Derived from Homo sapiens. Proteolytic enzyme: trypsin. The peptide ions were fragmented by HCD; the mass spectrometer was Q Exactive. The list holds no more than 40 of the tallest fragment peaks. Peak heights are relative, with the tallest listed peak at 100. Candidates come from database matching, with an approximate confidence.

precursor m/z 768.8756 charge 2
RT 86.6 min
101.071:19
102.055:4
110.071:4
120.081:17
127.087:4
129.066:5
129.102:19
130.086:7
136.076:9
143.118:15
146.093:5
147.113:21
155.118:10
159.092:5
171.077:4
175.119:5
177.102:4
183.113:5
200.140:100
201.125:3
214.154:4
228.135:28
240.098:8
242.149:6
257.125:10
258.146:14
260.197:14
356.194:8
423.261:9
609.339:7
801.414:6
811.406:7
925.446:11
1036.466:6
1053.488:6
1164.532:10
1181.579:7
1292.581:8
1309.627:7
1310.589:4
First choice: (+57.02)-GLQQQNSDWYLK - likely
Neutral mass: 1535.737 Da
Explained peaks: 200.140: a2, 228.135: b2, 147.113: y1, 129.102: y1-H2O, 101.071: Imm-Q, 260.197: y2, 925.446: y7, 1164.532: y9-NH3, 257.125: int(QQ), 136.076: Imm-Y, 423.261: y3, 356.194: b3, 1292.581: y10-NH3, 609.339: y4, 130.086: y1-NH3, 811.406: y6, 1309.627: y10, 1036.466: y8-NH3, 1053.488: y8, 242.149: int(LQ), 159.092: Imm-W, 214.154: int(LQ-CO)